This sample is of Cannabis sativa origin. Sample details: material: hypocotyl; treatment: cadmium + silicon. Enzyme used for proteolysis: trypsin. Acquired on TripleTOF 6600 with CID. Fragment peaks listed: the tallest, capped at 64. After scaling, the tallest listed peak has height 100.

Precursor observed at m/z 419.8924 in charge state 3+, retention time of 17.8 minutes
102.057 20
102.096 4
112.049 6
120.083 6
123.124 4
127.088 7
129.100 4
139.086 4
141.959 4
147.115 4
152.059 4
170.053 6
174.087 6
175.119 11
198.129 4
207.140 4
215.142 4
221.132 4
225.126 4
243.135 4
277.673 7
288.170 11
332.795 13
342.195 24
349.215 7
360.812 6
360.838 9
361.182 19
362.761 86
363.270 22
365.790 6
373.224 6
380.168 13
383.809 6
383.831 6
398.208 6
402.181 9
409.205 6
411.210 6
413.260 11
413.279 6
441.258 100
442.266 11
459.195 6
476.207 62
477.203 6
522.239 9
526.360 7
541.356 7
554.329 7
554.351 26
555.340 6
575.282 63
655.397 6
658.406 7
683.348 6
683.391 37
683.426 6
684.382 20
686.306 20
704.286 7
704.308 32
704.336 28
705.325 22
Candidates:
* RGQVLEVDGER [almost certain, 99%]
PTMs: none; Theoretical neutral mass: 1256.6473 Da; Error: +6.4 ppm; Intensity explained: 48%; Measured neutral mass: 1256.655 Da; Order not shown by the fragments: R1-V4, G9-E10
Identified fragments:
102.057 20 none
102.096 4 none
112.049 6 none
120.083 6 none
123.124 4 none
127.088 7 none
129.100 4 none
139.086 4 none
141.959 4 none
147.115 4 none
152.059 4 none
170.053 6 none
174.087 6 none
175.119 11 y1
198.129 4 none
207.140 4 none
215.142 4 none
221.132 4 b4^2
225.126 4 none
243.135 4 int LE
277.673 7 b5^2
288.170 11 none
332.795 13 none
342.195 24 b6^2
349.215 7 none
360.812 6 none
360.838 9 none
361.182 19 y3
362.761 86 none
363.270 22 none
365.790 6 none
373.224 6 none
380.168 13 none
383.809 6 none
383.831 6 none
398.208 6 none
402.181 9 none
409.205 6 y7^2
411.210 6 none
413.260 11 a4
413.279 6 none
441.258 100 b4
442.266 11 none
459.195 6 none
476.207 62 y4
477.203 6 none
522.239 9 none
526.360 7 none
541.356 7 none
554.329 7 none
554.351 26 b5
555.340 6 none
575.282 63 y5
655.397 6 none
658.406 7 none
683.348 6 none
683.391 37 b6
683.426 6 none
684.382 20 none
686.306 20 y6-H2O
704.286 7 none
704.308 32 y6
704.336 28 none
705.325 22 none